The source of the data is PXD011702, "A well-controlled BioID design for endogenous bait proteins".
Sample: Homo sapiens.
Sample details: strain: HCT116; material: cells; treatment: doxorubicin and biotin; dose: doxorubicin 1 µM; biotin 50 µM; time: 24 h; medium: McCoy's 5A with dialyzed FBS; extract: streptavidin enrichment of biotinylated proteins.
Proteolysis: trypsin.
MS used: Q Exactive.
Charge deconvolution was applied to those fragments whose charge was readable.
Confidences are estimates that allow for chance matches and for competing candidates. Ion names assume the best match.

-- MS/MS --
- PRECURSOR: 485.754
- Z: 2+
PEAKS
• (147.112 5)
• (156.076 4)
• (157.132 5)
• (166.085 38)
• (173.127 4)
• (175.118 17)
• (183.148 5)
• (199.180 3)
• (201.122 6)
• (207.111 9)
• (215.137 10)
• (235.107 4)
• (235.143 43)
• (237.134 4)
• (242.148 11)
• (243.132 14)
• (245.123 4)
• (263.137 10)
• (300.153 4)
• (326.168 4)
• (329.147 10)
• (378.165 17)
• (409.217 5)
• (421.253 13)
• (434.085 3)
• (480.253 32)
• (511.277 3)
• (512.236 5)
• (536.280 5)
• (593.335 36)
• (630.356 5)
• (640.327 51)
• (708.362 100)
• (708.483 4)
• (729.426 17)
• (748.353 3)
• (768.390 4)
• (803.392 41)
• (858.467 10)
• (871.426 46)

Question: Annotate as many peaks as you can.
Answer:
m/z 175.118: y_1
m/z 207.111: int FS-CO
m/z 235.107: int FS
m/z 235.143: a_2
m/z 245.123: y_2-NH3
m/z 263.137: b_2
m/z 300.153: int DIA
m/z 378.165: b_3
m/z 409.217: y_3
m/z 480.253: y_4
m/z 593.335: y_5
m/z 708.362: y_6
m/z 871.426: y_7

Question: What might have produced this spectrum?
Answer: VYDIAFSR
Confidence: confident, 99%

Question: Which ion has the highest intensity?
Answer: The signal at m/z 708.362 is annotated y_6: the last 6 residues (DIAFSR), charge 1+.

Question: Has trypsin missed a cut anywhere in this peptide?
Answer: None present.

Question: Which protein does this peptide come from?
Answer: DDB1- and CUL4-associated factor 7 (DCAF7, P61962), residues 177 to 184.